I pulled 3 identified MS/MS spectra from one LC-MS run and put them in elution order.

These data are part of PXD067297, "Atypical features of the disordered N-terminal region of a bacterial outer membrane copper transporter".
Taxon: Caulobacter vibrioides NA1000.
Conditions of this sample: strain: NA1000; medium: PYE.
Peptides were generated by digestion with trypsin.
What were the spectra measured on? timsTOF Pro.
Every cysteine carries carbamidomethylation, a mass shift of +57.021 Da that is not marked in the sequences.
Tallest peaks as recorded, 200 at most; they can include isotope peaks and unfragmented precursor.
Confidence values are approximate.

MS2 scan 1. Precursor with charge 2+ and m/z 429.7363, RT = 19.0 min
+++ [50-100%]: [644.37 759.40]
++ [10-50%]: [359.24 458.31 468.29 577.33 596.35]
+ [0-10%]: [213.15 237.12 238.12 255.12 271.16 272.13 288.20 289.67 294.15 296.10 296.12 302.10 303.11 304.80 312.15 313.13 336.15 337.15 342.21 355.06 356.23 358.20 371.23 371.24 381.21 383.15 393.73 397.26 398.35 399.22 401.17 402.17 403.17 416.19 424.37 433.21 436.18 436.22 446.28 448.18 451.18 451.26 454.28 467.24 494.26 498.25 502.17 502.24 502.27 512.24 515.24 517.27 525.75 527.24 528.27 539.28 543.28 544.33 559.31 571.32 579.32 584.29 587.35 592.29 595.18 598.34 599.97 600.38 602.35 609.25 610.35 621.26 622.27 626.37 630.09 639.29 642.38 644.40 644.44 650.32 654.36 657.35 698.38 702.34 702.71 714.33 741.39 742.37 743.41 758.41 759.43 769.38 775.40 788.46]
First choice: VDGEVIAR, 0.99
Mods: none; Formula: C36H63N11O13; Calculated monoisotopic mass: 857.4607 Da; Cleavages seen: 5 of 7
Peak labels:
b3 272.13
internal DGE 302.10
y3-NH3 342.21
y3 359.24
b4-H2O 383.15
internal GEVI 399.22
b4 401.17
y4 458.31
y5 587.35
y6-H2O 626.37
y6 644.37
y7-H2O 741.39
y7-NH3 742.37
y7 759.40

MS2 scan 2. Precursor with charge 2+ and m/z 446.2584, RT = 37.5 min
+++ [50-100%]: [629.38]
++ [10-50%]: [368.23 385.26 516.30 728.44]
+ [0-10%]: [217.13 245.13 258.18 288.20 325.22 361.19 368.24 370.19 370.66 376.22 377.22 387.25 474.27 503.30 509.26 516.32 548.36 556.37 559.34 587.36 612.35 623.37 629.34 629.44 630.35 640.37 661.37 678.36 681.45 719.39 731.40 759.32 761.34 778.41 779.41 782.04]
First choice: YVLMPLR, 0.99
Mods: none; Formula: C42H70N10O9S; Calculated monoisotopic mass: 890.5048 Da; Cleavages seen: 5 of 6
Peak labels:
internal LM 245.13
y2 288.20
y3-NH3 368.23
y3 385.26
y4 516.30
y5-NH3 612.35
y5 629.38
y6 728.44

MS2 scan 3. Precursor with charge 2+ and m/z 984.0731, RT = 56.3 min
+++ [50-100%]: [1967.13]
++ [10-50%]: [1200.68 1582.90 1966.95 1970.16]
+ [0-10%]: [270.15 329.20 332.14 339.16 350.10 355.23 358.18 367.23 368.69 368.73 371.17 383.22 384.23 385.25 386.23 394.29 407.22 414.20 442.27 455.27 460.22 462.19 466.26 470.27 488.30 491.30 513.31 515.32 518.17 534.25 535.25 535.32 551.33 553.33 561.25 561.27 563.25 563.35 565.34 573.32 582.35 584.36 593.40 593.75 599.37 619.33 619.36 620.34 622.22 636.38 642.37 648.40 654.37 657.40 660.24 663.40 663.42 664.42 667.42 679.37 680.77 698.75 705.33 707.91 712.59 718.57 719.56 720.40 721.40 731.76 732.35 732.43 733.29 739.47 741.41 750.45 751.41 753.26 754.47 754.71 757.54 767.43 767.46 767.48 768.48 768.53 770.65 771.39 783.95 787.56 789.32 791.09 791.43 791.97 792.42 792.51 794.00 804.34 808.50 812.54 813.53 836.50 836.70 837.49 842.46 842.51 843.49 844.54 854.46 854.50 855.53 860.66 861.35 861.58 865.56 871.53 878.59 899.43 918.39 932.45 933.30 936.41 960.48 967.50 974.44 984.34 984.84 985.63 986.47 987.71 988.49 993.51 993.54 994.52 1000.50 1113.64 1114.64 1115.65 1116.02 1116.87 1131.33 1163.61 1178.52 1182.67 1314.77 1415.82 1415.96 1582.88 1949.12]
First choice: LGLTPATISPYVIQALGPR, 0.90
Mods: none; Formula: C91H151N23O25; Calculated monoisotopic mass: 1966.1251 Da; Cleavages seen: 9 of 18
Peak labels:
internal TPA 270.15
b4-H2O 367.23
b4 385.25
y4 442.27
y5 513.31
b6-H2O 535.32
b6 553.33
b7-H2O 636.38
b7 654.37
y13++ 707.91
a8 739.47
y7 754.47
b8 767.46
b9-H2O 836.50
y16++ 842.46
b9 854.50
y10 1113.64
y10 13C 1114.64
y11-H2O 1182.67
y11 1200.68
y15 1582.90
p 1967.13